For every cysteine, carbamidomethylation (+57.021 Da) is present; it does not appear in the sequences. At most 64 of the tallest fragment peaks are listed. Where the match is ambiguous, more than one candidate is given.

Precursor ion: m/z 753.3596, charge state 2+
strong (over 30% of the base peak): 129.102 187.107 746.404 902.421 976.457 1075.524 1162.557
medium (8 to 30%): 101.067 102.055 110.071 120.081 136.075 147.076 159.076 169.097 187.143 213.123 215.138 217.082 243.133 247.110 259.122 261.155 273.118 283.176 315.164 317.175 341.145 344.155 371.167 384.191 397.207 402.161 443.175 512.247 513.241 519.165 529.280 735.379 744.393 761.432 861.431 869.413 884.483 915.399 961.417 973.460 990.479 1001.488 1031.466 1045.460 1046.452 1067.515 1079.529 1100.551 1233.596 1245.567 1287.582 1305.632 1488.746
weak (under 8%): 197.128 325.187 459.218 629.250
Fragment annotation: 102.06 immonium E; 159.08 b2; 243.13 y2-H2O; 273.12 b3; 344.16 b4; 512.25 b6-H2O; 746.40 y6; 861.43 y7; 976.46 y8; 1075.52 y9; 1162.56 y10; 1233.60 y11; 1245.57 b12
Peptide call: SANASVDDSRLEEL (99%)
Calculated monoisotopic mass: 1504.7005 Da
Matched intensity: 30%
Protein: Ubiquitin-like modifier-activating enzyme 1 (Uba1, Q02053)
Position in protein: 816-829
Neutral mass: 1504.705 Da

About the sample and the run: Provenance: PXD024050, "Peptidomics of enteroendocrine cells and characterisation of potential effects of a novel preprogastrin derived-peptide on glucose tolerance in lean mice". Origin (species): Mus musculus. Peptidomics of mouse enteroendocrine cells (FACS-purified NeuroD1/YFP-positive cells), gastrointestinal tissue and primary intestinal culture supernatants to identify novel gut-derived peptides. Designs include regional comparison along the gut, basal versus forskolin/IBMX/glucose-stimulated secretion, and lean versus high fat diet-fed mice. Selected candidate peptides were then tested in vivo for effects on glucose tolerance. These peptides were analyzed without prior protease digestion. Note that the instrument was Q Exactive.